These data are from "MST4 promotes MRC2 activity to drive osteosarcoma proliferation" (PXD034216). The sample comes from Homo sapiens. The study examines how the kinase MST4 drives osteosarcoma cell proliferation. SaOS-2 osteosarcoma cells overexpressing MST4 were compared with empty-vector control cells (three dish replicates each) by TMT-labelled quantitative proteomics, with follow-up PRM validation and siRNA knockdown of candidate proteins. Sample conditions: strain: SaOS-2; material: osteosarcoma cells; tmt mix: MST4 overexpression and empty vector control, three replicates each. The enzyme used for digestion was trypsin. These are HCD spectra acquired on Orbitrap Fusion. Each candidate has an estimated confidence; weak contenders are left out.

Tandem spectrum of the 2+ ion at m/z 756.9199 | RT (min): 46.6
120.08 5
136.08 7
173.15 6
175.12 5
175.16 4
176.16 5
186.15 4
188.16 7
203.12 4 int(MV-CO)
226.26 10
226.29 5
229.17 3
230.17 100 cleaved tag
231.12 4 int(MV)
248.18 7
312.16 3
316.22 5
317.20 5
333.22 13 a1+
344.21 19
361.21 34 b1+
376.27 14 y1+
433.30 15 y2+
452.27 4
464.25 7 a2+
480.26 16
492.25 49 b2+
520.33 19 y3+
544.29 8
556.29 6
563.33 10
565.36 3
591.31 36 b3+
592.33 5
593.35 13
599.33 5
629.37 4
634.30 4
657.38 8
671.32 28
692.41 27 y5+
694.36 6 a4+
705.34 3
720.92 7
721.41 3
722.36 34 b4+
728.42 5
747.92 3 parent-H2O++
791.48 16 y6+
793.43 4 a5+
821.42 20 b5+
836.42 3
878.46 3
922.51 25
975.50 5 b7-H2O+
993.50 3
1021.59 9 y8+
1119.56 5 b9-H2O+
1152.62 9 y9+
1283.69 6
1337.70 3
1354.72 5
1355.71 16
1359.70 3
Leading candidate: [TMT6plex]-MMVMVTASGK[TMT6plex]
Reliability: 99%
Alternative assignments: none in contention
Modifications: a TMT 6/10/11-plex tag on the N-terminus and a TMT 6/10/11-plex tag on K10; Theoretical neutral mass: 1511.8280 Da; Precursor mass error: -1.8 ppm; Explained intensity: 59%; From protein: ER membrane protein complex subunit 1 (EMC1, Q8N766); Protein positions: 535-544; Taxon: Homo sapiens; Observed mass: 1511.825 Da